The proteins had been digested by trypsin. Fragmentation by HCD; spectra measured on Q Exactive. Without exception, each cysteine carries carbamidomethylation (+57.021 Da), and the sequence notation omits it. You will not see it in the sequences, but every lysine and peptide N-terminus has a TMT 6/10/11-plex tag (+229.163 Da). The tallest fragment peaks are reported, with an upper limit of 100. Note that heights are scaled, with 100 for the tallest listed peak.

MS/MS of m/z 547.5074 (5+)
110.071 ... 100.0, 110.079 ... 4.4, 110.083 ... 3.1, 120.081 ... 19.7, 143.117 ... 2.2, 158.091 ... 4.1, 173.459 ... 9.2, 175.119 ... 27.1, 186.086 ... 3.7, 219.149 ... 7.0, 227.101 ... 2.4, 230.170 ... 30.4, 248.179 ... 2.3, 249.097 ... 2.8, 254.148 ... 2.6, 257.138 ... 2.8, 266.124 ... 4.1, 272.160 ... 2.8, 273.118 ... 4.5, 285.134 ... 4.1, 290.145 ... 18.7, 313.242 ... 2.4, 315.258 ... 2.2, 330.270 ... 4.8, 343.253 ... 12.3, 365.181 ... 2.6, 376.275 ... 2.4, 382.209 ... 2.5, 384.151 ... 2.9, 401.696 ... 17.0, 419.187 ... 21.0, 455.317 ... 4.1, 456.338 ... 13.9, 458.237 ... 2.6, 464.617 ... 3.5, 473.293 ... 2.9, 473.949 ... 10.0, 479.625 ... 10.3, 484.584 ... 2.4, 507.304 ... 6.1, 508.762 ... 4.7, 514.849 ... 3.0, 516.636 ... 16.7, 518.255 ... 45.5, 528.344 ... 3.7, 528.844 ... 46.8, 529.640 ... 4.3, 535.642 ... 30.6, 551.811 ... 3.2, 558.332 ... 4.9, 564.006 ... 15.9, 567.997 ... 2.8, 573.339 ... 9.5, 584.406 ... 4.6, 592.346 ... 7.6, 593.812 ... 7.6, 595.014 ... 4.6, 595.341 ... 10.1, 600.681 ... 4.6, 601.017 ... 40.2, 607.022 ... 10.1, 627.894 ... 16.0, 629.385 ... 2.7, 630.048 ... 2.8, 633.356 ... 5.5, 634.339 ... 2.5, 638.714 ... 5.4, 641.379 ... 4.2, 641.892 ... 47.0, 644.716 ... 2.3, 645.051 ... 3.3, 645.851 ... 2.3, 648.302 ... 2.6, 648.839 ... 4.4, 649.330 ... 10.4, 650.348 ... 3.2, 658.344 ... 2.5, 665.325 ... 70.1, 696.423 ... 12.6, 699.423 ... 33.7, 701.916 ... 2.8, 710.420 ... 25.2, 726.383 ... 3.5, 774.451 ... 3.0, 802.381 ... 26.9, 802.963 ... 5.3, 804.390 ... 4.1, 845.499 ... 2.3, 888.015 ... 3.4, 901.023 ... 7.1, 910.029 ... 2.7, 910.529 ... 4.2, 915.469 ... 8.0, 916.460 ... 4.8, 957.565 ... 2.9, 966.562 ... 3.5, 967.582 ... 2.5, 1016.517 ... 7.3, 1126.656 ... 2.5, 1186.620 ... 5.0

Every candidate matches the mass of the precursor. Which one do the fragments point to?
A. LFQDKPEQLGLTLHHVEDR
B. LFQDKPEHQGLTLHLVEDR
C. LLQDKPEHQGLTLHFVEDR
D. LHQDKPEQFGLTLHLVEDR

C; LLQDKPEHQGLTLHFVEDR.

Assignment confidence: 99%
Fragment assignments: 175.119 is y1, 290.145 is y2, 419.187 is y3, 518.255 is y4, 665.325 is y5, 802.381 is y6, 401.696 is y6^2+, 915.469 is y7, 458.237 is y7^2+, 1016.517 is y8, 508.762 is y8^2+, 1186.620 is y10, 593.812 is y10^2+, 484.584 is y12^3+, 343.253 is b1, 456.338 is b2, 699.423 is b4, 528.844 is b5^2+, 641.892 is b7^2+, 710.420 is b8^2+, 473.949 is b8^3+, 774.451 is b9^2+, 516.636 is b9^3+, 802.963 is b10^2+, 535.642 is b10^3+, 573.339 is b11^3+, 910.029 is b12^2+, 607.022 is b12^3+, 966.562 is b13^2+, 644.716 is b13^3+, 158.091 is y1-NH3, 273.118 is y2-NH3, 648.302 is y5-NH3, 648.839 is y11-H2O^2+, 649.330 is y11-NH3^2+, 901.023 is b12-H2O^2+, 957.565 is b13-H2O^2+, 315.258 is a1, 186.086 is int QG, 227.101 is int PE, 254.148 is int GLT-H2O, 257.138 is int HF-CO, 266.124 is int HQ, 272.160 is int GLT, 285.134 is int HF, 455.317 is int KP, 473.293 is int DK, 110.071 is immonium H, 120.081 is immonium F, 230.170 is tag ion, 645.051 is b13^3+ 13C, 910.529 is b12^2+ 13C